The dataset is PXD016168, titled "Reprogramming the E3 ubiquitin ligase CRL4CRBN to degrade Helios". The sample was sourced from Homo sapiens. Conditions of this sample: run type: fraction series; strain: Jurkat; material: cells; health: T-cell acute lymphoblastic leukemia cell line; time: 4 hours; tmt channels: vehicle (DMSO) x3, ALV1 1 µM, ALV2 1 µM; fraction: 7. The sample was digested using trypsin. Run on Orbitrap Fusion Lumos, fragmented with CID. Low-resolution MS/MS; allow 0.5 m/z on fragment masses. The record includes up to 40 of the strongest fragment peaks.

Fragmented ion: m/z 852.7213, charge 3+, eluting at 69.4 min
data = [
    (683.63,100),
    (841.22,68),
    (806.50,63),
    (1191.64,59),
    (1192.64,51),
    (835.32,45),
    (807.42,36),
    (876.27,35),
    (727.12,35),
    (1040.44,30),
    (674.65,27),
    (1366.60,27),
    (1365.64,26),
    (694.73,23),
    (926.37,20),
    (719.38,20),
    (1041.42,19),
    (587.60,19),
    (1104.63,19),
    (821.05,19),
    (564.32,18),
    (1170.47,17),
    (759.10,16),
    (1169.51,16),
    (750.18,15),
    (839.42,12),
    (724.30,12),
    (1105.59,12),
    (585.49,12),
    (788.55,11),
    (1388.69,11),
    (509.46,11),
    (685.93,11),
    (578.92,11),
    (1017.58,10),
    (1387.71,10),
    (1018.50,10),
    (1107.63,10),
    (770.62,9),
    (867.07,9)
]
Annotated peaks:
| m/z | ion |
|---|---|
| 564.32 | y5 |
| 724.30 | y6 +C[Carbamidomethyl] |
| 839.42 | y7 +D |
| 926.37 | y8 +S |
| 1040.44 | y9 +N |
| 1169.51 | y10 +E |
| 585.49 | y10++ |
| 1365.64 | y12 +PV |
| 683.63 | y12++ |
| 727.12 | y13++ +S |
| 770.62 | y14++ +S |
| 876.27 | y17++ +PGG |
| 1107.63 | y21++ |
| 719.38 | b4 |
| 806.50 | b5 +S |
| 1017.58 | b8 +PGG |
| 509.46 | b8++ |
| 1104.63 | b9 +S |
| 1387.71 | b12 +SPV |
| 694.73 | b12++ |
| 759.10 | b13++ +E |
| 867.07 | y17-H2O++ |
| 788.55 | b5-H2O |
| 1191.64 | b10 or b21++ |
| 807.42 | b5 iso1 |
| 1041.42 | y9 iso1 |
| 1105.59 | b9 iso1 |
| 1366.60 | y12 iso1 |
Sequences that fit: {"[TMT6plex]-LDFNSPGGSSPVENSDC[Carbamidomethyl]STNSR": "99%"}
Modified residues: a TMT 6/10/11-plex tag on the N-terminus and carbamidomethylation on C17; Formula: C100[13C]4H163N30[15N]O42S; Theoretical neutral mass: 2555.1397 Da; Error: +0.9 ppm; Bonds covered: 12 of 21; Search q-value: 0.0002; Organism: Homo sapiens; Order not fixed by the main ion series: D2-N4, P6-G8, P11-V12, S18-R22